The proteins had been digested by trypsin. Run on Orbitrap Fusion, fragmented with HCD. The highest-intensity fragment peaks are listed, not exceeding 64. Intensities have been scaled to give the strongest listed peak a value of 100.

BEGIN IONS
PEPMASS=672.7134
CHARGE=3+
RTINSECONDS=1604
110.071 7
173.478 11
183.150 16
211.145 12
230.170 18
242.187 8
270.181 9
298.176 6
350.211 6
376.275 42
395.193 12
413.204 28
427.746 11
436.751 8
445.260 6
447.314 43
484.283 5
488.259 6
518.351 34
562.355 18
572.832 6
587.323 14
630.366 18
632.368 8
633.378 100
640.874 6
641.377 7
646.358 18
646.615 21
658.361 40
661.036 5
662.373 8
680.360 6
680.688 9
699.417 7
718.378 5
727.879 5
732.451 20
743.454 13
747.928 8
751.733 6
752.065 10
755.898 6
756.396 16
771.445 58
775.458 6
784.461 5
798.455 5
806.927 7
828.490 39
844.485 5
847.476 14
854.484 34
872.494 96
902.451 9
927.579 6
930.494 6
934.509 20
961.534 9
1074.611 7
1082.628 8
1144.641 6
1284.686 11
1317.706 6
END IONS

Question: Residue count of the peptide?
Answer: 15 residues long.

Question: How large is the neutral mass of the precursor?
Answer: Multiplying (m/z − 1.00728) by 3 gives a neutral mass of 2015.118 Da.

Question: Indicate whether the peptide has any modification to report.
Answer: Yes: a TMT 6/10/11-plex tag on the N-terminus, deamidation on N12 and a TMT 6/10/11-plex tag on K15.

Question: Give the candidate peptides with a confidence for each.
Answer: [TMT6plex]-EEVALTPLSDVN[Deamidated]AAK[TMT6plex]
Est. probability: 99%

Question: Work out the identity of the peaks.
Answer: 183.150 int. PL-CO, 211.145 int. PL, 230.170 tag ion, 298.176 int. PLS, 376.275 y1, 413.204 int. PLSD, 447.314 y2, 488.259 b2, 518.351 y3, 572.832 y9++, 587.323 b3, 630.366 a4, 633.378 y4, 658.361 b4, 732.451 y5, 743.454 a5, 771.445 b5, 847.476 y6, 854.484 b6-H2O, 872.494 b6, 934.509 y7, 1082.628 b8, 1144.641 y9, 1284.686 b10

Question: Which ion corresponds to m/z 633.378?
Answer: The signal at m/z 633.378 is annotated y4: the last 4 residues (NAAK), charge 1+.

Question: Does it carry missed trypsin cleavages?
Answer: It has none.

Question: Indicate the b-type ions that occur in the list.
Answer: b2, b3, b4, b5, b6, b8 and b10.